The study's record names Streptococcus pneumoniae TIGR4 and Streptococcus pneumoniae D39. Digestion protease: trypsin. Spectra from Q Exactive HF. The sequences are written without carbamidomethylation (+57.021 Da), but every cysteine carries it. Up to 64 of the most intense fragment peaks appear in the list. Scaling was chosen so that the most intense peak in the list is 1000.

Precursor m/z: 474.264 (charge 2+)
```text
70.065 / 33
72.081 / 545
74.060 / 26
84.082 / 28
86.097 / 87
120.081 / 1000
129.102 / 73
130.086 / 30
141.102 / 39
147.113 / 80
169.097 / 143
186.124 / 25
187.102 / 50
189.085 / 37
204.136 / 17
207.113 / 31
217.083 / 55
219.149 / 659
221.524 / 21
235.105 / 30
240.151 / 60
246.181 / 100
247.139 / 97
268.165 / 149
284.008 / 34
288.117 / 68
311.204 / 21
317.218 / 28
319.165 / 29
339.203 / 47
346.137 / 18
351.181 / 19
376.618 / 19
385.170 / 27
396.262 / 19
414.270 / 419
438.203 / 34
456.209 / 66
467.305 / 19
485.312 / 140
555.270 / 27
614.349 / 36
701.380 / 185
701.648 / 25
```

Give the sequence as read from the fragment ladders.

Given a precursor m/z of 474.264 and a charge of 2+, the neutral mass equals 946.513 Da.

Reading the y ions from the C-terminus, with water plus a proton (19.018) as the start:
y1 147.113: +128.095 = K
y2 246.181: +99.068 = V
y3 317.218: +71.037 = A
y4 414.270: +97.052 = P
y5 485.312: +71.042 = A
y6 614.349: +129.037 = E
y7 701.380: +87.031 = S
Gap between the last y ion and the whole peptide (MH+): 246.14 = a gap that could be F + V

From these steps alone: (246.14 Da)SEAPAVK.

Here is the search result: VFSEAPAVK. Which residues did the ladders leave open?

The gap of 246.14 is VF, calculated 246.137.
Whole peptide: calculated 946.512 Da, measured 946.513.

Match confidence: almost certain
Interpreted peaks: 70.065 P immonium, 72.081 V immonium, 84.082 K-NH3 immonium, 120.081 F immonium, 129.102 y_1-H2O, 130.086 y_1-NH3, 141.102 int. AP-CO, 147.113 y_1, 169.097 int. AP, 189.085 int. SE-CO, 217.083 int. SE, 219.149 a_2, 246.181 y_2, 268.165 int. PAV, 288.117 int. SEA, 317.218 y_3, 339.203 int. APAV, 385.170 int. SEAP, 396.262 y_4-H2O, 414.270 y_4, 485.312 y_5, 614.349 y_6, 701.380 y_7